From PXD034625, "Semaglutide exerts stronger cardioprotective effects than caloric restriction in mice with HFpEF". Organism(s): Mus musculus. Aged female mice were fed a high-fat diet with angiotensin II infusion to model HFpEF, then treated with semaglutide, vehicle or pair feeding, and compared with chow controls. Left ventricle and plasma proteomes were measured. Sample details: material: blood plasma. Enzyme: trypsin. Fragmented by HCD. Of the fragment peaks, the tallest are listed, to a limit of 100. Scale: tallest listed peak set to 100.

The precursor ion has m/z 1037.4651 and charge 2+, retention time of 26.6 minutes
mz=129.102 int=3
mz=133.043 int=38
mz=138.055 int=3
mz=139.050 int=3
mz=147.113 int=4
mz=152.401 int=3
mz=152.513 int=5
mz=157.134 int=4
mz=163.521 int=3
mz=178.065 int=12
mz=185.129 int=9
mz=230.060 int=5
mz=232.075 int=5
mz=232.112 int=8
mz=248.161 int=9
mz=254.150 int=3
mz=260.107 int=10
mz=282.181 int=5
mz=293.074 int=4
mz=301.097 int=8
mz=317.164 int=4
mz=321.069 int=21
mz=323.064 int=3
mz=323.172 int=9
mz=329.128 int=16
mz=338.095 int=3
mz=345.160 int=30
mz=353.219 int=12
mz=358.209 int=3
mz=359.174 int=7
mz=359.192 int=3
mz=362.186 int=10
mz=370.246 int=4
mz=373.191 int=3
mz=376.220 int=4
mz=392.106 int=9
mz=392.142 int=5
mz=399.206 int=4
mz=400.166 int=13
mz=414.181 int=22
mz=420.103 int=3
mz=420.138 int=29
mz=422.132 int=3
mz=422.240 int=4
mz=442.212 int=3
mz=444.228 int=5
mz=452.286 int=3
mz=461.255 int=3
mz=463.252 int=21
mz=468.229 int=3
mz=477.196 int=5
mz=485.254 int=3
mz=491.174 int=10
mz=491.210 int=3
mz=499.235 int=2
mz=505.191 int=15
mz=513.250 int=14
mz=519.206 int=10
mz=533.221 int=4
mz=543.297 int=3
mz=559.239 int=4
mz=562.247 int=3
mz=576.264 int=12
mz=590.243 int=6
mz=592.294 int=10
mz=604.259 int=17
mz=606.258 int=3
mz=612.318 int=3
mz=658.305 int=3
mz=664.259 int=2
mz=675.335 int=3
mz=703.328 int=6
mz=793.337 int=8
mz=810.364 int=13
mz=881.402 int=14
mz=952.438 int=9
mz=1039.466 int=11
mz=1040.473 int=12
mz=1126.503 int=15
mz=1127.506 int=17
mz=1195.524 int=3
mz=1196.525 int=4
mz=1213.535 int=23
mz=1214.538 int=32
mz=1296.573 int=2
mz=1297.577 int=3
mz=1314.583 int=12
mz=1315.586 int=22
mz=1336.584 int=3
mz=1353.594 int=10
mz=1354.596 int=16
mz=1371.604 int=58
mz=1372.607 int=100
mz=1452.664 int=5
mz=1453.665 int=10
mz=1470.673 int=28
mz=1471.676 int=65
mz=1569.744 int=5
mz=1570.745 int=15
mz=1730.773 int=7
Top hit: LAC[Carbamidomethyl]C[Carbamidomethyl]VVGTSSSAAW[Dioxidation]ESQTK
Conf.: probable
PTMs: carbamidomethylation on C3, carbamidomethylation on C4 and dioxidation on W14
Monoisotopic mass: 2072.9143 Da
Intensity explained: 53%
Cleavages seen: 17 of 18
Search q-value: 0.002
Species: Mus musculus
Observed mass: 2072.916 Da
Matched peaks: 129.102: y1-18, 133.043: imm(C(cam)), 147.113: y1, 157.134: a2, 185.129: b2, 248.161: y2, 317.164: a3, 345.160: b3, 358.209: y3-18, 359.174: internal-C[Carbamidomethyl]VV, 359.192: y3-17, 376.220: y3, 392.106: internal-AC[Carbamidomethyl]C[Carbamidomethyl], 420.138: internal-C[Carbamidomethyl]C[Carbamidomethyl]V, 463.252: y4, 477.196: a4, 491.174: internal-AC[Carbamidomethyl]C[Carbamidomethyl]V, 505.191: b4, 519.206: internal-C[Carbamidomethyl]C[Carbamidomethyl]VV, 576.264: a5, 592.294: y5, 604.259: b5, 675.335: a6, 703.328: b6, 793.337: y6-17, 810.364: y6, 881.402: y7, 952.438: y8, 1039.466: y9, 1040.473: y9 isotope, 1126.503: y10, 1127.506: y10 isotope, 1195.524: y11-18, 1196.525: y11-18 isotope, 1213.535: y11, 1214.538: y11 isotope, 1296.573: y12-18, 1297.577: y12-18 isotope, 1314.583: y12, 1353.594: y13-18, 1354.596: y13-18 isotope, 1371.604: y13, 1452.664: y14-18, 1470.673: y14, 1569.744: y15